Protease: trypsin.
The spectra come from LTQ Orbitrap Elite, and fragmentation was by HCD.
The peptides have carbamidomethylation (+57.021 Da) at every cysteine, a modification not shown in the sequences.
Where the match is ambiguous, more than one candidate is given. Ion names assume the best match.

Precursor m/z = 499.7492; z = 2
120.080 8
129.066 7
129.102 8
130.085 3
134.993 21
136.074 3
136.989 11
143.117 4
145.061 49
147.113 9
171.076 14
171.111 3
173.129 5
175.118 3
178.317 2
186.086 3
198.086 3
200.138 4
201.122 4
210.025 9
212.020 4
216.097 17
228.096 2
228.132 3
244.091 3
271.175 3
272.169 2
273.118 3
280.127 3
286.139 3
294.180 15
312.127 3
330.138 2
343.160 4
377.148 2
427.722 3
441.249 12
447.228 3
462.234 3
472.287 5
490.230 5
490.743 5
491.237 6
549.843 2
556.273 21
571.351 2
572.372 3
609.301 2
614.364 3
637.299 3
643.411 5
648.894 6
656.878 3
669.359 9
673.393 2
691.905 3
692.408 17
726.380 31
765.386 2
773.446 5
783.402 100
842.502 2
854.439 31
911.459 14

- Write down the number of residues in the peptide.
  10 residues in total.

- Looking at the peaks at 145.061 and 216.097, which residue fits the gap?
  Delta = 71.036; match: alanine (A) (residue mass 71.037).

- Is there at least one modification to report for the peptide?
  No, there is none to report.

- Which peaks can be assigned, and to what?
  120.080  imm. F
129.066  int GA
129.102  y1-H2O+
130.085  y1-NH3+
143.117  int GI-CO
145.061  b2+
147.113  y1+
171.111  int GI
186.086  int GAG
198.086  b3-H2O+
216.097  b3+
228.132  int GGI
273.118  b4+
286.139  int GID
294.180  y2+
312.127  b5-H2O+
330.138  b5+
343.160  int GGID
427.722  y8++
441.249  y3+
447.228  y9-H2O++
490.743  parent-H2O++
491.237  parent-NH3++
556.273  y4+
669.359  y5+
726.380  y6+
765.386  y7-H2O+
783.402  y7+
854.439  y8+
911.459  y9+

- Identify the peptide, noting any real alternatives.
  #1 SGAGGIDFFK, very strong, 99%

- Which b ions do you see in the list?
  b2, b3, b4 and b5.

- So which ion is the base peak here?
  The m/z 783.402 peak is y7+, meaning the last 7 residues (GGIDFFK), charge 1+.

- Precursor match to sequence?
  The calculated m/z is 499.7507, so the error is -3.1 ppm.

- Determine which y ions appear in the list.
  y1, y2, y3, y4, y5, y6, y7, y8 and y9.